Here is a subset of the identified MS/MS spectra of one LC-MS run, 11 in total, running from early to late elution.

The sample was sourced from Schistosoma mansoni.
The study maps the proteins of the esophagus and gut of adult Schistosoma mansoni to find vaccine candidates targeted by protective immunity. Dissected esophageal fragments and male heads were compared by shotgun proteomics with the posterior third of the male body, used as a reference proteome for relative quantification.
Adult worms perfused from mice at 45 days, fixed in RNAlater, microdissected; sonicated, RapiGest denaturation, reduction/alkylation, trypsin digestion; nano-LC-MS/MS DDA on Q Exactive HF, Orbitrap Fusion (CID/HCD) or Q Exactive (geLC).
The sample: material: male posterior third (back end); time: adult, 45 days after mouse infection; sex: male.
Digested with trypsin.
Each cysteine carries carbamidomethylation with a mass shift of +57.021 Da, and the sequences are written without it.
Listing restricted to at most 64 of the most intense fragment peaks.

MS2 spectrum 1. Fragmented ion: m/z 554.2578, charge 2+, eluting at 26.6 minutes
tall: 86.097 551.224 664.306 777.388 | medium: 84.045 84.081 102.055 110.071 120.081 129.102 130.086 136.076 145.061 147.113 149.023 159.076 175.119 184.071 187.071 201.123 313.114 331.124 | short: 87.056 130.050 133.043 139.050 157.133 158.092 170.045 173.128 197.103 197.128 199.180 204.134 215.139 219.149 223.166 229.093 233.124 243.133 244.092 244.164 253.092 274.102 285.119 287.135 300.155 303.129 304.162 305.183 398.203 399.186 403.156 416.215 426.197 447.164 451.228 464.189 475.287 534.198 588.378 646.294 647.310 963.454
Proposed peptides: {"GSGEIISCER": "very high"}
Mods: only the fixed ones
Elemental formula: C43H74N14O18S
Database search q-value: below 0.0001
Peak annotations: imm(E-H2O) (84.045), imm(L/I) (86.097), imm(E) (102.055), imm(C(cam)) (133.043), b(2) (145.061), y(1)-NH3 (158.092), int GE-CO (159.076), int IS-CO (173.128), y(1) (175.119), b(3)-H2O (184.071), int GE (187.071), int IS (201.123), int EI-CO (215.139), int EI (243.133), int SGE (274.102), y(2)-NH3 (287.135), int GEI (300.155), a(4) (303.129), y(2) (304.162), b(4)-H2O (313.114), b(4) (331.124), b(5)-H2O (426.197), y(3)-NH3 (447.164), y(3) (464.189), y(4)-NH3 (534.198), y(4) (551.224), y(5)-H2O (646.294), y(5) (664.306), y(6) (777.388), y(8) (963.454)

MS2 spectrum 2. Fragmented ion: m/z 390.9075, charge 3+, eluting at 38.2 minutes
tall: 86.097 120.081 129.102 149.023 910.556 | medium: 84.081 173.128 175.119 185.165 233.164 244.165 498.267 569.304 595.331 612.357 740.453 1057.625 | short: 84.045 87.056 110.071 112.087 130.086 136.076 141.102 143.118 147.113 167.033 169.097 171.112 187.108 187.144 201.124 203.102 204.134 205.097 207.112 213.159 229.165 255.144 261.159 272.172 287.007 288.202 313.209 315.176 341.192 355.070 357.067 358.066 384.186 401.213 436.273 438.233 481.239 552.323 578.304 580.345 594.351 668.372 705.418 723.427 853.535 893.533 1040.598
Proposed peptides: {"LFGIKPSRPR": "very high"}
Mods: none
Elemental formula: C54H91N17O12
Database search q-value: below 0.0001
Peak annotations: imm(K-NH3) (84.081), imm(L/I) (86.097), imm(R-NH3) (112.087), imm(F) (120.081), int GI-CO (143.118), int GI (171.112), y(1) (175.119), int FG (205.097), a(2) (233.164), y(2)-NH3 (255.144), b(2) (261.159), y(2) (272.172), int PSR (341.192), y(5)-H2O (594.351), y(5)-NH3 (595.331), y(5) (612.357), y(6)-NH3 (723.427), y(6) (740.453), y(7) (853.535), y(8)-NH3 (893.533), y(8) (910.556), y(9)-NH3 (1040.598), y(9) (1057.625)

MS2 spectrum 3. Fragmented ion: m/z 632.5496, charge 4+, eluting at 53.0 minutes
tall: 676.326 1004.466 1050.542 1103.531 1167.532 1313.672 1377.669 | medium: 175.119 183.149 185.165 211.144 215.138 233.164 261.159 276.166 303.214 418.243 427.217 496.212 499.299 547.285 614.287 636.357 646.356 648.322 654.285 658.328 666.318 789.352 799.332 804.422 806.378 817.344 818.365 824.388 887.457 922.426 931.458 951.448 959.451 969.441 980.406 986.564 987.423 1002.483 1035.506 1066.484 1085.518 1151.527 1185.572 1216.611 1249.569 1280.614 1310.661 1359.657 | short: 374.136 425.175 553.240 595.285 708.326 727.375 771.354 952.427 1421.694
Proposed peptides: {"GLTGEHAGTYYPLTDM(+15.99)KEEDRK": "very high"}
Mods: oxidation on M16
Elemental formula: C108H167N29O39S
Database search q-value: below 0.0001
Peak annotations: y(2) (303.214), y(3) (418.243), int TGEH (425.175), int PLTD (427.217), y(4) (547.285), b(6) (595.285), b(7) (666.318), y(5) (676.326), y(6) (804.422), b(9)-H2O (806.378), b(9) (824.388), y(7)-CH4SO (887.457), y(15)-H2O++ (922.426), y(7) (951.448), b(10)-H2O (969.441), y(8)-CH4SO (1002.483), y(8) (1066.484), y(9)-CH4SO (1103.531), y(9) (1167.532), y(10)-CH4SO (1216.611), y(10) (1280.614), y(11)-CH4SO (1313.672), y(11)-H2O (1359.657), y(11) (1377.669)

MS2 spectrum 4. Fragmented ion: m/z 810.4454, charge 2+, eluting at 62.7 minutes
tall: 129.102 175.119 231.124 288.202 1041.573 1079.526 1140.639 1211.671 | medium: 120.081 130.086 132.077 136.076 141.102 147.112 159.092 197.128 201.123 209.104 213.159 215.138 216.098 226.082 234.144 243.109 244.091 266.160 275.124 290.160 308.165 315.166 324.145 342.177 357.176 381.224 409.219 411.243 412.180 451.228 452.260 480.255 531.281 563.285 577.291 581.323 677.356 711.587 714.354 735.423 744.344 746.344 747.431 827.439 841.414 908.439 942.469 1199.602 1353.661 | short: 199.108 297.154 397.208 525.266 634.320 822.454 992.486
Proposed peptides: {"ASIHAVTLIHSTVDR": "very high"}
Mods: none
Elemental formula: C70H118N22O22
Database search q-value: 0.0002
Peak annotations: y(1) (175.119), a(4) (381.224), b(4) (409.219), a(5) (452.260), b(5) (480.255), y(5) (577.291), y(6) (714.354), y(7) (827.439), y(9) (1041.573), y(10) (1140.639), y(11) (1211.671)

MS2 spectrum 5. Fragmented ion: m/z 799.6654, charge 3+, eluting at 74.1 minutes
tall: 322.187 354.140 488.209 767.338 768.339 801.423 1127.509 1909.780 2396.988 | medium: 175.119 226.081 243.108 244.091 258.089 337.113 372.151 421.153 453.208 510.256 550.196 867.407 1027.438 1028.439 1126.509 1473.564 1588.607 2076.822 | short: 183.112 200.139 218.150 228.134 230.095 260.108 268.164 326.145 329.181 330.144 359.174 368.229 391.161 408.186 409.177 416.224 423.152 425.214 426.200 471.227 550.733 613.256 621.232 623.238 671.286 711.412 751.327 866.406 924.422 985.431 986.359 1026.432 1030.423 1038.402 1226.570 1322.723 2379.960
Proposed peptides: {"RSEDPERDDEEDENMIDFR": "high"}
Mods: none
Elemental formula: C95H145N29O42S
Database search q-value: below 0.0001
Peak annotations: y(1) (175.119), y(2) (322.187), int NMI (359.174), b(4) (488.209), b(9)++ (550.733), int PERDD (613.256), y(7) (924.422), b(8) (985.431), b(17)++ (1038.402), b(12) (1473.564), y(15) (1909.780), p (2396.988)
Probable second peptide in the scan: ENQVVCVPCYEAK (2+), giving y(2) (218.150), b(2) (244.091), b(3) (372.151), y(4) (510.256), y(6) (767.338), y(7) (866.406), y(8) (1026.432)

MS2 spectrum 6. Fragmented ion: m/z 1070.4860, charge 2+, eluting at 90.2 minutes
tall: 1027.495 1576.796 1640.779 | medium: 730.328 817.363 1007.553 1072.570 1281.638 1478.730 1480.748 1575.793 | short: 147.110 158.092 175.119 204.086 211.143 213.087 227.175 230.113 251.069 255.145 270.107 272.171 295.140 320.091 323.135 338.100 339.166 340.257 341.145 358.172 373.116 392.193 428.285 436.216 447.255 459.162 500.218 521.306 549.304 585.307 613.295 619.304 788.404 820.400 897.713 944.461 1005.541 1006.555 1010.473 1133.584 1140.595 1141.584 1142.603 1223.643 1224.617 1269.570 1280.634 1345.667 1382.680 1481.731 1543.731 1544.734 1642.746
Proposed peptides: {"AGPDCPPTGM(+15.99)IPLSPCSNPR": "high"}
Mods: oxidation on M10
Elemental formula: C88H142N26O30S3
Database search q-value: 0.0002
Peak annotations: y(1)-NH3 (158.092), y(1) (175.119), y(2)-NH3 (255.145), int GPD (270.107), y(2) (272.171), b(4)-H2O (323.135), b(4) (341.145), int PDC (373.116), int PCSN (459.162), int PPTGM(+15.99) (500.218), y(6) (730.328), y(15)-CH4SO++ (788.404), y(7) (817.363), y(15)++ (820.400), y(9)-NH3 (1010.473), y(9) (1027.495), y(10) (1140.595), y(12)-CH4SO (1280.634), y(15)-CH4SO (1575.793)

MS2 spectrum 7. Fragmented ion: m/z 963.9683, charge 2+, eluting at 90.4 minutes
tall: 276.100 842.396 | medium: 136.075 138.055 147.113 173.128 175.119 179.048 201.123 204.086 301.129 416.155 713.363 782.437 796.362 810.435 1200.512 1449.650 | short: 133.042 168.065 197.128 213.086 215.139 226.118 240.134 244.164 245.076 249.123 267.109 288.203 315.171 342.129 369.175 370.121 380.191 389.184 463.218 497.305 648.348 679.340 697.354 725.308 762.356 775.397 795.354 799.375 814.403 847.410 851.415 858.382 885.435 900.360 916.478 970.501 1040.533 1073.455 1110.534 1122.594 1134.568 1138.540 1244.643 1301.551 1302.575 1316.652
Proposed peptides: {"YGIELHEPPKAESSIPC": "high"}
Mods: only the fixed ones
Elemental formula: C85H131N21O28S
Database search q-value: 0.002
Organism: Schistosoma mansoni
Peak annotations: imm(C(cam)) (133.042), imm(Y) (136.075), y(1) (179.048), y(2) (276.100), int ELH (380.191), y(3) (389.184), b(4) (463.218), b(6) (713.363), a(7) (814.403), b(7) (842.396)

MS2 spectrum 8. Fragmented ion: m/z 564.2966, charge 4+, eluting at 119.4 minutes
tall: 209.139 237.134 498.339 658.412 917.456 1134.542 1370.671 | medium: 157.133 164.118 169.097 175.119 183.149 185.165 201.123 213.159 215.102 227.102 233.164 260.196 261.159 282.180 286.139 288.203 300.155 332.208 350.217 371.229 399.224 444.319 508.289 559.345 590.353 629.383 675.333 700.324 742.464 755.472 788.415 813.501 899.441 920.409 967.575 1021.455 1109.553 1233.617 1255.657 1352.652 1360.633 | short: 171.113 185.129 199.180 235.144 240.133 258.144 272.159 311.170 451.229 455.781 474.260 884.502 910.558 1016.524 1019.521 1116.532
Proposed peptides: {"HVLTGYGERLEDPEVDAILK": "high"}
Mods: none
Elemental formula: C100H160N26O33
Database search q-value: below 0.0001
Peak annotations: a(2) (209.139), b(2) (237.134), y(2) (260.196), int LTG (272.159), int VDA (286.139), int DAI (300.155), b(3)-H2O (332.208), b(3) (350.217), int VLTG (371.229), int VDAI (399.224), y(4) (444.319), b(5) (508.289), y(5) (559.345), y(6) (658.412), y(8) (884.502), b(11) (1255.657), b(12)-H2O (1352.652), b(12) (1370.671)

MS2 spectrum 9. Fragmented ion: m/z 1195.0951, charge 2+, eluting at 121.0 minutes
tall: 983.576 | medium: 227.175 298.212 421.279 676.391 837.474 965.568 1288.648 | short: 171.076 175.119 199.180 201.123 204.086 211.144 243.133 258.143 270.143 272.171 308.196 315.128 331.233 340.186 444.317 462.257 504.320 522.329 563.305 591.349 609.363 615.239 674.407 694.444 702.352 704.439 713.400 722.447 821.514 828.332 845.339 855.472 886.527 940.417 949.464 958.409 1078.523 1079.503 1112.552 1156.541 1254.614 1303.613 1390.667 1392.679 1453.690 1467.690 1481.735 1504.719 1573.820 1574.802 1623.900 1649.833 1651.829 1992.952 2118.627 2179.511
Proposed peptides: {"IIAVSSQGESEPLECDTEIIAK": "high"}
Mods: only the fixed ones
Elemental formula: C101H169N25O39S
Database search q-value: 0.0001
Peak annotations: a(2) (199.180), y(2)-NH3 (201.123), b(2) (227.175), b(3) (298.212), y(3) (331.233), y(4) (444.317), y(6) (674.407), y(8) (949.464), y(11) (1288.648), y(13) (1504.719)

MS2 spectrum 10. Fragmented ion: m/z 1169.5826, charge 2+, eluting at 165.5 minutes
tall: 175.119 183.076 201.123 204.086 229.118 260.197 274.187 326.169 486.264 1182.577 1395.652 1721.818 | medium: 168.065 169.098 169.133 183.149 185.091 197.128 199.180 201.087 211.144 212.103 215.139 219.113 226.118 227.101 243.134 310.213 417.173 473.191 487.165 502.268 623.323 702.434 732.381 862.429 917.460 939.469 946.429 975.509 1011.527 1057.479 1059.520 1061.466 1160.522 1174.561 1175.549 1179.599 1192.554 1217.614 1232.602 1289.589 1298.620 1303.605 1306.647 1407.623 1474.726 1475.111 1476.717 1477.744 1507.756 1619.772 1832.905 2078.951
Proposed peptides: {"EAFSLIDQNRDGFIDIEDLK": "high"}
Mods: none
Elemental formula: C103H160N26O36
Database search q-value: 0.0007
Organism: Schistosoma mansoni
Peak annotations: b(2)-H2O (183.076), b(2) (201.087), y(2) (260.197), b(4)-H2O (417.173), int DIED (473.191), y(4)-H2O (486.264), y(6) (732.381), y(8)-NH3 (975.509), b(11) (1289.589), b(15) (1721.818), b(18) (2078.951)

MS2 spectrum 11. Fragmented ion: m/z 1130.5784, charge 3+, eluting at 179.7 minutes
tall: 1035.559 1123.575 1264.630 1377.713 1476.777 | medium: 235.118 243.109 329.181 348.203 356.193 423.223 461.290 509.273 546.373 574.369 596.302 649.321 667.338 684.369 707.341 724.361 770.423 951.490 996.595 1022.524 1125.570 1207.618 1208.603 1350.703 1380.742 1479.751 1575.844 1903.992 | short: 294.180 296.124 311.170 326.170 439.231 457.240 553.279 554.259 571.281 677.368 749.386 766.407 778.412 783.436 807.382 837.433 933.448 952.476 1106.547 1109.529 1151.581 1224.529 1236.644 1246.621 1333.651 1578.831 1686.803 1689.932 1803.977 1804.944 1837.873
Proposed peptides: {"LLPHLPPLDPESASTNDLENITANIQSSQFK": "very high"}
Mods: none
Elemental formula: C149H237N39O51
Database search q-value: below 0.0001
Organism: Schistosoma mansoni
Peak annotations: y(2) (294.180), int NIT-H2O (311.170), int PLD (326.170), int NIT (329.181), int LPH (348.203), int PPLD (423.223), b(4) (461.290), y(4) (509.273), a(5) (546.373), y(10)-H2O++ (553.279), b(5) (574.369), y(5) (596.302), int PPLDPE (649.321), y(12)-NH3++ (667.338), y(6)-NH3 (707.341), y(6) (724.361), y(7) (837.433), y(8) (951.490), b(9) (996.595), y(9) (1022.524), y(10)-NH3 (1106.547), y(10) (1123.575), b(21)-NH3++ (1125.570), y(11) (1236.644), y(12)-NH3 (1333.651), y(12) (1350.703), b(13) (1380.742), y(13) (1479.751)
Probable second peptide in the scan: NQITNLVVIGGDGSLTGANLFR (2+), giving b(2) (243.109), b(3) (356.193), b(4) (457.240), b(5) (571.281), y(6) (677.368), b(6) (684.369), b(7) (783.436), y(10) (1035.559), y(13) (1264.630), y(14) (1377.713), y(15) (1476.777), y(16) (1575.844)